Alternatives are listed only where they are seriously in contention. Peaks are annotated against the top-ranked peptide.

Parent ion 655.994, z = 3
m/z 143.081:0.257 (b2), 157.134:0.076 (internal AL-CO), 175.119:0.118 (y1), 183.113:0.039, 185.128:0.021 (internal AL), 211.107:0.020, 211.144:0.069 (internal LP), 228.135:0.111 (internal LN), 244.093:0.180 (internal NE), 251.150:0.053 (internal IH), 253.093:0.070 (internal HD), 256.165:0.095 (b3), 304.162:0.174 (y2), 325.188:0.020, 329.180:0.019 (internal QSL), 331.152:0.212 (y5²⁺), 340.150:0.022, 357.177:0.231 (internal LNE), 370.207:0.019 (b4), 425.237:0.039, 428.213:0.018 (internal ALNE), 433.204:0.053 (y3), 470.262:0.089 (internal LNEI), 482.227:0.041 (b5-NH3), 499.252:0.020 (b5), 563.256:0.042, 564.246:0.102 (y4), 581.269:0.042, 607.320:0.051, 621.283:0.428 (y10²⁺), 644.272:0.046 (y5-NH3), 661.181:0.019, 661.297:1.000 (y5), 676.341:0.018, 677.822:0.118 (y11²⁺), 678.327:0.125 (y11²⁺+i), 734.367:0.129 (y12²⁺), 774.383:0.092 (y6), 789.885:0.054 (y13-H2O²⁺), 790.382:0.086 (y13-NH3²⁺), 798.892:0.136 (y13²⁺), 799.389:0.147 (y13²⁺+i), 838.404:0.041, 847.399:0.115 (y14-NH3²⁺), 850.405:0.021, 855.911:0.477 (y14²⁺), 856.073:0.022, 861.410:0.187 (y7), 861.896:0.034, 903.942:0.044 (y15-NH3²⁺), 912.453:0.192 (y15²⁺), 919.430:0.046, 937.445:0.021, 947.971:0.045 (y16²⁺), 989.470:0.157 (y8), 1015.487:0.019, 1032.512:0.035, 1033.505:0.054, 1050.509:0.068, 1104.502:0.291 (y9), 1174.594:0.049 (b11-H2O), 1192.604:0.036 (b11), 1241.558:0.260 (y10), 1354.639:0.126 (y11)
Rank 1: AALNEIIHDQSLPMEER
Conf.: 0.99
Modifications: none
Calculated monoisotopic mass: 1964.9626 Da
Bond coverage: 16 of 16
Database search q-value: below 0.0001
Species: Paracoccus denitrificans
Order not fixed by the main ion series: none

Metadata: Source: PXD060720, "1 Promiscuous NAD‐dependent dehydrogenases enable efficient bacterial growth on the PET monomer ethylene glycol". The sample was taken from Paracoccus denitrificans SD1. Conditions of this sample: material: cells. Proteolysis: trypsin. Instrument: Orbitrap Exploris 480, HCD.